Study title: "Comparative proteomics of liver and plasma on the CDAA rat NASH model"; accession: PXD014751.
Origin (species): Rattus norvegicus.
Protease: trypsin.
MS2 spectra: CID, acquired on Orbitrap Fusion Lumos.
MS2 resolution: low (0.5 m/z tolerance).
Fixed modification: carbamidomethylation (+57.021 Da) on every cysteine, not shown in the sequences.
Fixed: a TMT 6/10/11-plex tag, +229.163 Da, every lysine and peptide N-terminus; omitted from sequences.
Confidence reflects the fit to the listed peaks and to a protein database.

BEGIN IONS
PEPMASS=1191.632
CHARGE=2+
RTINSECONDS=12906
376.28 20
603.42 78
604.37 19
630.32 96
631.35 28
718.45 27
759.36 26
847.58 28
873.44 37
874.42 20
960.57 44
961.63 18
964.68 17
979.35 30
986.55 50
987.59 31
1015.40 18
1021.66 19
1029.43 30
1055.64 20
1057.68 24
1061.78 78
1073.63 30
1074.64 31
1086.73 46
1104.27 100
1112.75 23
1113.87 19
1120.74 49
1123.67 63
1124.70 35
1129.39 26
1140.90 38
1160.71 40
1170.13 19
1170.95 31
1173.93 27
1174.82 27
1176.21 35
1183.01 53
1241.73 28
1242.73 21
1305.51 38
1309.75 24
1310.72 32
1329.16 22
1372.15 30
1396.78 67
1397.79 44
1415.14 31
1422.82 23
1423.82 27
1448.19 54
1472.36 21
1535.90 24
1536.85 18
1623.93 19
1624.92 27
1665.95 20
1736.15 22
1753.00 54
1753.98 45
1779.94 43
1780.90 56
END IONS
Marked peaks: y1 at 376.28; y3 at 603.42; y4 at 718.45; y5 at 847.58; y6 at 960.57; y7 at 1123.67; y8 at 1309.75; y9 at 1396.78; y11 at 1623.93; y12 at 1753.00; b4 at 630.32; b5 at 759.36; b6 at 873.44; b7 at 986.55; b8 at 1073.63; b10 at 1422.82; b11 at 1535.90; b13 at 1779.94; b8-H2O at 1055.64; b9-H2O at 1241.73; prec-H2O^2 at 1183.01; y3 isotope at 604.37; b4 isotope at 631.35; b6 isotope at 874.42; y6 isotope at 961.63; b7 isotope at 987.59; y7 isotope at 1124.70; b9-H2O isotope at 1242.73; y9 isotope at 1397.79; b11 isotope at 1536.85; y12 isotope at 1753.98; b13 isotope at 1780.90
Interpretation: SVVDENLSWYLEDNIK (very strong)
PTMs: only the fixed ones
Molecular formula: C102[13C]8H170N22[15N]2O34
Intensity explained: 53%
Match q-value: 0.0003
Precursor neutral mass: 2381.249 Da
Termini: one end was not made by the enzyme
Order not fixed by the main ion series: S1-D4, N14-I15